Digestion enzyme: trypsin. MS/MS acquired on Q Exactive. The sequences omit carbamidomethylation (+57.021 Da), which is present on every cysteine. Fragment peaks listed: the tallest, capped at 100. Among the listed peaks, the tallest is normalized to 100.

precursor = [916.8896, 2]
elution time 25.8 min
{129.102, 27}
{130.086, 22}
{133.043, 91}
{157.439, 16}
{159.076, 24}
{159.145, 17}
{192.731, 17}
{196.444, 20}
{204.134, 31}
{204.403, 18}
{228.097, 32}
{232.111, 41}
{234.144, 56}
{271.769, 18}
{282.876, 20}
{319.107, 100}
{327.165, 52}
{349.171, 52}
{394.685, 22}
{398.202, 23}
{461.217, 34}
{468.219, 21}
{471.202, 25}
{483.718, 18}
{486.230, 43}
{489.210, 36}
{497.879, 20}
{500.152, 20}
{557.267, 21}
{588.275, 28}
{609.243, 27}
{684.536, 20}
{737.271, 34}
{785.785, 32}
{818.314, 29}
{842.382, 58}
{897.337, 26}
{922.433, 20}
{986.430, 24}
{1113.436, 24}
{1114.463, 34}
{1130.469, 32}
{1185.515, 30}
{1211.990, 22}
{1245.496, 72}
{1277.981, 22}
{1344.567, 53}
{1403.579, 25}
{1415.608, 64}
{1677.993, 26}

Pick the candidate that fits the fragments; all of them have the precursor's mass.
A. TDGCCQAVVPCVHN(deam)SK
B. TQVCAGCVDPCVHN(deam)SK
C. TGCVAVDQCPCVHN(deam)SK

Option C: TGCVAVDQCPCVHN(deam)SK. The matched b and y ions number 4 for A, 6 for B and 12 for C.

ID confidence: 99%
Peaks accounted for: 319.11 (b3); 133.04 (imm C(cam)); 1245.50 (y10); 1415.61 (y12); 842.38 (y7); 234.14 (y2); 1344.57 (y11); 349.17 (y3); 486.23 (y4); 489.21 (b5); 461.22 (a5); 1130.47 (y9); 588.28 (b6); 609.24 (PCVHN(deam) internal); 129.10 (y1-18); 471.20 (b5-18); 1113.44 (y9-17); 159.08 (b2); 130.09 (y1-17); 468.22 (y4-18)